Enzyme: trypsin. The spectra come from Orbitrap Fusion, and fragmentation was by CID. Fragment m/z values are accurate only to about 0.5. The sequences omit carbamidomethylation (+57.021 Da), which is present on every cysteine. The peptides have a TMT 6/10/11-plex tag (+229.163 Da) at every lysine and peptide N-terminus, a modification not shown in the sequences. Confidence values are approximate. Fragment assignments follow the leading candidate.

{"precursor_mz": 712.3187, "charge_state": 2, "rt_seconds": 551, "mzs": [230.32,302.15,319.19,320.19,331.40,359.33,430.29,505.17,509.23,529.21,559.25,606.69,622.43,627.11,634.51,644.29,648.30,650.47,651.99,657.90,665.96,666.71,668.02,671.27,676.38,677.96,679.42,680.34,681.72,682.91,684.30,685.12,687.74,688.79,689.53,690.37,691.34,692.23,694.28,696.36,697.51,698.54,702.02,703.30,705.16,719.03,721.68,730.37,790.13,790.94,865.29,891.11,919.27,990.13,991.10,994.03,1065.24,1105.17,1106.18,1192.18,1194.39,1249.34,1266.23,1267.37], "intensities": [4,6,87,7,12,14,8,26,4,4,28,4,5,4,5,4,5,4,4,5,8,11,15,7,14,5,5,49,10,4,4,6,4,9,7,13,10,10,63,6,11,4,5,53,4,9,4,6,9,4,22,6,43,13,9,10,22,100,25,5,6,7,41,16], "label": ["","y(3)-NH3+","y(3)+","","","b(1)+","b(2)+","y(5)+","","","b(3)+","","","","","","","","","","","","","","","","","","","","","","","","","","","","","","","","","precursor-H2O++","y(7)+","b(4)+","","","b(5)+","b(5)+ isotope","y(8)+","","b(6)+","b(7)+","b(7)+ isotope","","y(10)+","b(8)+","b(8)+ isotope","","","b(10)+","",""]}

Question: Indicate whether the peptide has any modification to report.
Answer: No, none to report.

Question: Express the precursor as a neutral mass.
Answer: 1422.623 Da, calculated as (m/z − 1.00728) × 2.

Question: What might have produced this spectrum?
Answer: EAECAEADSGR
Confidence: 99%
Alternatives: n/a

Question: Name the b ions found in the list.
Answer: b1, b2, b3, b4, b5, b6, b7, b8 and b10.

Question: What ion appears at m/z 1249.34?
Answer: The peak at m/z 1249.34 is the ion b(10)+, which here means the first 10 residues (EAECAEADSG), charge 1+.

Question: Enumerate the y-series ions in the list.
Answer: y3, y5, y7, y8 and y10.